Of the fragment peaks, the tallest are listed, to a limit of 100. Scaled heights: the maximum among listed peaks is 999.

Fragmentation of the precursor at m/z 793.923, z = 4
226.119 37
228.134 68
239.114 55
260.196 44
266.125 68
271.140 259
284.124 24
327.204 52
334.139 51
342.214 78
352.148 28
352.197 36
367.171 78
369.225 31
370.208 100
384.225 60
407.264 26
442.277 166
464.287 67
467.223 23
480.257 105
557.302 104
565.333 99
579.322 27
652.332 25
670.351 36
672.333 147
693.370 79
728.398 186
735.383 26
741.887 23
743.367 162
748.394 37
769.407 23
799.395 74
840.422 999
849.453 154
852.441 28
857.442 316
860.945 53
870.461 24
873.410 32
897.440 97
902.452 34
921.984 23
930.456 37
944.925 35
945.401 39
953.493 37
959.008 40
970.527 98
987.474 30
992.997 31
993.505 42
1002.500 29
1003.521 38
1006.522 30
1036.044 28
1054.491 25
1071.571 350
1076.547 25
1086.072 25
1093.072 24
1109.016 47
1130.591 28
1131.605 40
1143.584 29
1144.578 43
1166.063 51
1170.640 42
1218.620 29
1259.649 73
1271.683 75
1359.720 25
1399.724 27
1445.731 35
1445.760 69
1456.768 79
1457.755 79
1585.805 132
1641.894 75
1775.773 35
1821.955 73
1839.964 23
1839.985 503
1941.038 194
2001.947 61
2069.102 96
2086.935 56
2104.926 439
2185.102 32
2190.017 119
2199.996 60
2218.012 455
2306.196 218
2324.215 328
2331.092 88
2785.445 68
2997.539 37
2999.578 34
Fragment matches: 840.422 (y_7-NH3), 1839.985 (y_16), 1071.571 (y_9), 2324.215 (y_22), 857.442 (y_7), 271.140 (b_3), 2306.196 (y_22-H2O), 1941.038 (y_17), 728.398 (y_6), 849.453 (b_8), 480.257 (int(ITHQ)), 370.208 (b_4), 565.333 (y_5), 970.527 (y_8), 2069.102 (y_19), 1456.768 (y_13), 342.214 (a_4), 367.171 (int(THQ)), 1271.683 (y_11), 1641.894 (y_14), 1821.955 (y_16-H2O), 266.125 (int(HQ)), 2785.445 (y_26-H2O), 464.287 (y_4), 384.225 (int(PTK(cam))), 239.114 (int(TH)), 327.204 (int(NVI)), 260.196 (y_2), 1144.578 (b_12-NH3), 1170.640 (y_10), 993.505 (b_20-NH3 2+), 1003.521 (b_10), 226.119 (int(QP)), 953.493 (y_8-NH3), 352.197 (b_4-H2O), 670.351 (int(PTK(cam)GQT)), 2999.578 (y_28-NH3), 2185.102 (b_22-H2O), 992.997 (b_20-H2O 2+), 1006.522 (y_18 2+), 1143.584 (b_12-H2O), 1399.724 (y_12), 407.264 (y_3), 1093.072 (b_22-H2O 2+)
Interpretation: GVNVITHQPGTGATPTK(cam)GQTVTIEYTGFLK, 0.85
Modifications: carbamidomethylation on K17 | Chemical formula: C141H226N38O45 | Calculated mass: 3171.6564 Da | Intensity explained: 59% | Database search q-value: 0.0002 | Neutral mass: 3171.663 Da | Residues the ladder does not order: G1-N3, I5-Q8, P9-G10, P15-T16, L29-K30

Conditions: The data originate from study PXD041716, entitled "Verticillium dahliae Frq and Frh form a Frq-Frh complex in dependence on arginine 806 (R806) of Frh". Derived from Verticillium dahliae JR2. Enzyme: trypsin. Data were collected on Q Exactive HF. Multiply charged fragments may be listed at their singly charged m/z, since the data were charge-deconvoluted.